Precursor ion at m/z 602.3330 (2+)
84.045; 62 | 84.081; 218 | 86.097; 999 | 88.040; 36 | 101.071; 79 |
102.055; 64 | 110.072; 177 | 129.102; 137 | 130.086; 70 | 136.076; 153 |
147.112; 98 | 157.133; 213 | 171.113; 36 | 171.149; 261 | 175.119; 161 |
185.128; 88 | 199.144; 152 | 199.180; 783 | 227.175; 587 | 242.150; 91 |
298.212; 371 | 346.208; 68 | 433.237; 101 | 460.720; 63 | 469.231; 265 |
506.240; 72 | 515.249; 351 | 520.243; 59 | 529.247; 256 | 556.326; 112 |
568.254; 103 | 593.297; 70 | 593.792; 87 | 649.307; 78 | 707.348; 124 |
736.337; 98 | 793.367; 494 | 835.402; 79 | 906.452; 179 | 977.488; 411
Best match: LIAIGSSESAQK
Conf.: 99%
Chemical formula: C51H90N14O19
Precursor mass error: +0.6 ppm
Explained intensity: 66%
Bond coverage: 7 of 11
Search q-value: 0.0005
Protein: N(G),N(G)-dimethylarginine dimethylaminohydrolase 1 (DDAH1, O94760)
Organism: Homo sapiens
Observed mass: 1202.651 Da
Peak identities: {"L/I immonium": 86.10, "a2": 199.18, "b2": 227.18, "y8": 793.37, "y10": 977.49, "b3": 298.21, "K-NH3 immonium": 84.08, "internal-IA-CO": 157.13, "y9": 906.45, "y1-H2O": 129.10, "y4": 433.24, "y1": 147.11, "internal-AIG": 242.15, "internal-IA": 185.13, "Q immonium": 101.07, "y6": 649.31, "y1-NH3": 130.09, "y3": 346.21, "E immonium": 102.06, "E-H2O immonium": 84.05, "internal-IG": 171.11}

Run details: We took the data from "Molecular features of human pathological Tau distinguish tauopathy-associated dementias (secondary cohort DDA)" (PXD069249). The sample originates from Homo sapiens. Sample conditions: material: brain tissue, Brodmann area 39; extract: sarkosyl-insoluble fraction; clinical group: progressive supranuclear palsy. The proteins underwent trypsin digestion. Measured on Q Exactive HF (HCD).